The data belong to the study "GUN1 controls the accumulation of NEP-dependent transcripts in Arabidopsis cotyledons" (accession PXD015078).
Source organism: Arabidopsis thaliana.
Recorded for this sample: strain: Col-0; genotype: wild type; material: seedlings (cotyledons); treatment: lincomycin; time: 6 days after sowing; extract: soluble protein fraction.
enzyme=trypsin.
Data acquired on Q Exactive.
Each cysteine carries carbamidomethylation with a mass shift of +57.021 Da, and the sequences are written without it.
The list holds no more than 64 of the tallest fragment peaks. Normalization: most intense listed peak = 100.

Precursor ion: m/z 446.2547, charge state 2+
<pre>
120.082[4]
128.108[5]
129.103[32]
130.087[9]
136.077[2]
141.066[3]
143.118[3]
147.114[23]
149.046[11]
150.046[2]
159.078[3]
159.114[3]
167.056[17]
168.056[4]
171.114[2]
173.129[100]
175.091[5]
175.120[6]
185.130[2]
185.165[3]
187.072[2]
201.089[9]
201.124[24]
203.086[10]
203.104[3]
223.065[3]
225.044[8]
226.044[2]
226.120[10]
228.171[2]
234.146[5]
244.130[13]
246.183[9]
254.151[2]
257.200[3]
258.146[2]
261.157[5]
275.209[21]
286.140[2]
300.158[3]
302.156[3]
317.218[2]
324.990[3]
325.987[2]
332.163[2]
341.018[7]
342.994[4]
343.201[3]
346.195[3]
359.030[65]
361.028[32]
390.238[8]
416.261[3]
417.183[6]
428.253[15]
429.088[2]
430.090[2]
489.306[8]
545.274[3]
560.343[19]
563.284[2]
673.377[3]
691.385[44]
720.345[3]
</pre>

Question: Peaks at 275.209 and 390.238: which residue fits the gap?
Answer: Peak-to-peak difference 115.029; matches aspartate (D), residue mass 115.027.

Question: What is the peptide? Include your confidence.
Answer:
- SIMAVDKK [0.99]

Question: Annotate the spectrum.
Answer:
| m/z | ion |
|---|---|
| 129.103 | y1-H2O |
| 130.087 | y1-NH3 |
| 143.118 | int(AV-CO) |
| 147.114 | y1 |
| 171.114 | int(AV) |
| 173.129 | a2 |
| 175.091 | int(MA-CO) |
| 201.124 | b2 |
| 203.086 | int(MA) |
| 244.130 | int(DK) |
| 257.200 | y2-H2O |
| 275.209 | y2 |
| 286.140 | int(AVD) |
| 302.156 | int(MAV) |
| 332.163 | b3 |
| 343.201 | int(VDK) |
| 346.195 | y6++ |
| 390.238 | y3 |
| 417.183 | int(MAVD) |
| 489.306 | y4 |
| 560.343 | y5 |
| 673.377 | y6-H2O |
| 691.385 | y6 |